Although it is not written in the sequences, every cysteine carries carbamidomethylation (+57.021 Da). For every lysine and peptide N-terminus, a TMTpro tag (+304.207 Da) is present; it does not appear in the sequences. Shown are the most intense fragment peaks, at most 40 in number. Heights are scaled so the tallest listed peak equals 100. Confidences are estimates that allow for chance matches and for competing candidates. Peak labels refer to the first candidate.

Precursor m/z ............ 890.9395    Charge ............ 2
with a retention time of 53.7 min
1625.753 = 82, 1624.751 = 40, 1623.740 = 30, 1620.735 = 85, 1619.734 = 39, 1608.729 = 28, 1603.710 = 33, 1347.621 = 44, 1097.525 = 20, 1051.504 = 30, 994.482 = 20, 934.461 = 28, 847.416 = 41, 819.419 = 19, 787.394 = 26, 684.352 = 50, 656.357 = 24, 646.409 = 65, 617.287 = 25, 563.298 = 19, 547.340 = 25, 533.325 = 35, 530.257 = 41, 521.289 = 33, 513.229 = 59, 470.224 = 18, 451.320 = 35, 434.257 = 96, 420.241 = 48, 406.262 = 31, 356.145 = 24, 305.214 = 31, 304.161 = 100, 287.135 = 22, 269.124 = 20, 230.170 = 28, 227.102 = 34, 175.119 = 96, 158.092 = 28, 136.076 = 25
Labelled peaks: 136.076: immonium Y, 158.092: y1-NH3, 175.119: y1, 227.102: int. PE, 287.135: y2-NH3, 304.161: y2, 305.214: whole tag, 356.145: int. PEE, 406.262: a1, 434.257: b1, 513.229: y4-NH3, 521.289: b2, 530.257: y4, 617.287: y5, 656.357: a3, 684.352: b3, 787.394: y7, 819.419: a4, 847.416: b4, 934.461: y8, 994.482: b5, 1051.504: b6, 1097.525: y9, 1347.621: y11
Proposed sequence: ESYYFGLSPEER
How sure: very strong, 99%
Modified residues: only the fixed ones; Elemental formula: C75[13C]7H118N16[15N]2O26; Share of listed intensity explained: 60%; Bonds covered: 10 of 11; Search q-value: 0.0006; Precursor neutral mass: 1779.864 Da; Order taken from the database: P9-E10

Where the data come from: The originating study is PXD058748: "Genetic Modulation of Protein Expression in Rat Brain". The analysed material came from Rattus norvegicus. Experimental condition: material: whole brain. The peptides come from proteins digested with trypsin. Fragmentation by HCD; spectra measured on Orbitrap Fusion.